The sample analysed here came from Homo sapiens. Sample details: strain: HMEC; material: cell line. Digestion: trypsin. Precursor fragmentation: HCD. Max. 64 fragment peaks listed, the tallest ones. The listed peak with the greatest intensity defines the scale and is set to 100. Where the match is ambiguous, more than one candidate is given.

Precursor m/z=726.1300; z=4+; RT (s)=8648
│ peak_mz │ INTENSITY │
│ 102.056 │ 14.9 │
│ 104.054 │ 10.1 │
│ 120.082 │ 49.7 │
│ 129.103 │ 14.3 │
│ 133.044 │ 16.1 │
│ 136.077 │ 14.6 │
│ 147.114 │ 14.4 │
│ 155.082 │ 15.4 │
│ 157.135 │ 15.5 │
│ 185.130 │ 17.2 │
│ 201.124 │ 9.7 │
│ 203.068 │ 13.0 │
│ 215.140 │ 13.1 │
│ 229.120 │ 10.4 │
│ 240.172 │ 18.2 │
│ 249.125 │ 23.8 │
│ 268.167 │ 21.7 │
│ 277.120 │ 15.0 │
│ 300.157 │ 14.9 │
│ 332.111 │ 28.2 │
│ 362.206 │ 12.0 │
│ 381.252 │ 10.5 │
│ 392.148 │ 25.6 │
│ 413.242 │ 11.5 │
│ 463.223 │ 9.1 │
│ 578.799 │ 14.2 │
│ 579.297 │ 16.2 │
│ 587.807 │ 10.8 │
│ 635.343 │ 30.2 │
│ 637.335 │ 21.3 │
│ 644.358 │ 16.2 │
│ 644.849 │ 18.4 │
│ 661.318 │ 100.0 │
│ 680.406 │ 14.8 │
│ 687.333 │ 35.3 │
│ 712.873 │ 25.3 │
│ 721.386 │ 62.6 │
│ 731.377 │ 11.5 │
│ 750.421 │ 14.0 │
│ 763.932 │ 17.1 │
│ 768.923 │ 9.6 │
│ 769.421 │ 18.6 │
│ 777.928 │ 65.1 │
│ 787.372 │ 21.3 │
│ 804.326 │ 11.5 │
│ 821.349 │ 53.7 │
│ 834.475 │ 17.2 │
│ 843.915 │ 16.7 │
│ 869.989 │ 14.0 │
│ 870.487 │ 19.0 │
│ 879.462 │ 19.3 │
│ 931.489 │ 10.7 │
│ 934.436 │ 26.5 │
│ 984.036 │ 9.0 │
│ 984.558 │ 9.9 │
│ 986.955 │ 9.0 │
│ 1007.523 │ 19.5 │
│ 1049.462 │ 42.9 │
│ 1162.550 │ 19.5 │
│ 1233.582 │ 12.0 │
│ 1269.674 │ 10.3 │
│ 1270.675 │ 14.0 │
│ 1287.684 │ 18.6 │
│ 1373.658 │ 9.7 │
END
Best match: QVASHVGLHSASIPGILALDLC[+57.0215]PSDTNK selected as M+1 (confidence 0.90)
Calculated mass: 2899.4862 Da
Cleavages seen: 12 of 27
Source protein: Pre-mRNA-processing factor 19 (PRPF19, Q9UMS4)
Location: 209-236
Taxon: Homo sapiens
Observed mass: 2900.491 Da (M+1 peak)
Assignments:
y1-H2O 129.103
C(cam) immonium 133.044
y1 147.114
internal-PG 155.082
internal-LA-CO 157.135
internal-LA 185.130
internal-SI 201.124
internal-SD 203.068
internal-LD 229.120
internal-IPG 268.167
internal-ALD 300.157
y3 362.206
internal-IPGI 381.252
internal-LALD 413.242
b12-H2O^2 578.799
b12-NH3^2 579.297
b12^2 587.807
b13-H2O^2 635.343
y6 661.318
b15-NH3^2 712.873
b15^2 721.386
b16-H2O^2 768.923
b16-NH3^2 769.421
b16^2 777.928
y7-NH3 804.326
y7 821.349
b17^2 834.475
b18^2 869.989
b18^2 isotope 870.487
y8 934.436
b20^2 984.036
y9 1049.462
y10 1162.550
y11 1233.582
b13-H2O 1269.674
b13-NH3 1270.675
b13 1287.684